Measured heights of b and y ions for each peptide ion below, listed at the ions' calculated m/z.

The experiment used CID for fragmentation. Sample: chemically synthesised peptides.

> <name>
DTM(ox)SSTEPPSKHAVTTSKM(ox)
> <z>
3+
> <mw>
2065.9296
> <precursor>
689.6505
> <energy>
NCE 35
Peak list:
1. 217.082 1 b2
2. 292.141 1 y5++
3. 294.148 1 y2
4. 364.117 3 b3
5. 377.194 1 y7++
6. 381.180 2 y3
7. 445.724 4 y8++
8. 451.149 3 b4
9. 482.228 3 y4
10. 509.771 2 y9++
11. 538.181 1 b5
12. 553.287 2 y10++
13. 583.276 12 y5
14. 589.256 5 b11++
15. 601.814 5 y11++
16. 639.229 5 b6
17. 650.340 100 y12++
18. 657.785 11 b12++
19. 682.344 9 y6
20. 693.304 1 b13++
21. 714.861 5 y13++
22. 742.838 10 b14++
23. 753.381 9 y7
24. 765.385 24 y14++
25. 768.272 7 b7
26. 793.362 3 b15++
27. 808.901 27 y15++
28. 843.886 8 b16++
29. 852.417 51 y16++
30. 865.324 2 b8
31. 887.402 3 b17++
32. 890.440 4 y8
33. 925.935 12 y17++
34. 951.449 28 b18++
35. 962.377 1 b9
36. 976.459 1 y18++
37. 1018.535 1 y9
38. 1049.409 3 b10
39. 1105.567 1 y10
40. 1177.504 1 b11
41. 1202.620 1 y11
42. 1299.673 1 y12
43. 1314.563 1 b12
44. 1385.600 1 b13
45. 1428.715 1 y13
46. 1484.669 1 b14

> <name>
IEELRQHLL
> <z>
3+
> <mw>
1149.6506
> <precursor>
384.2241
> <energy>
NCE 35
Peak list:
1. 132.102 1 y1
2. 243.134 7 b2
3. 245.186 3 y2
4. 255.655 1 y4++
5. 321.184 1 b5++
6. 333.706 1 y5++
7. 372.177 1 b3
8. 385.214 1 b6++
9. 390.248 5 y6++
10. 453.743 19 b7++
11. 454.769 34 y7++
12. 485.261 1 b4
13. 510.285 18 b8++
14. 510.303 18 y4
15. 519.291 100 y8++
16. 641.362 1 b5
17. 666.405 1 y5
18. 769.420 1 b6
19. 779.489 1 y6
20. 906.479 1 b7
21. 908.531 1 y7

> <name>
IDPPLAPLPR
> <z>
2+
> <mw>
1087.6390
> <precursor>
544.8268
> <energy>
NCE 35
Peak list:
1. 175.119 1 y1
2. 229.118 1 b2
3. 272.172 1 y2
4. 326.171 1 b3
5. 333.719 1 y6++
6. 382.245 1 y7++
7. 385.256 1 y3
8. 423.224 1 b4
9. 430.771 100 y8++
10. 482.309 2 y4
11. 488.285 1 y9++
12. 536.308 1 b5
13. 553.346 1 y5
14. 607.345 1 b6
15. 666.430 1 y6
16. 704.398 1 b7
17. 763.482 2 y7
18. 817.482 1 b8
19. 860.535 2 y8
20. 914.535 1 b9
21. 975.562 1 y9

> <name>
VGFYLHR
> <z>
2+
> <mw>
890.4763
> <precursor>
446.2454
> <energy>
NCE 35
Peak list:
1. 157.097 4 b2
2. 175.119 10 y1
3. 294.666 7 y4++
4. 304.166 12 b3
5. 312.178 26 y2
6. 359.190 1 b6++
7. 368.200 93 y5++
8. 396.711 100 y6++
9. 425.262 50 y3
10. 467.229 3 b4
11. 580.313 4 b5
12. 588.325 60 y4
13. 717.372 12 b6
14. 735.394 21 y5
15. 792.415 22 y6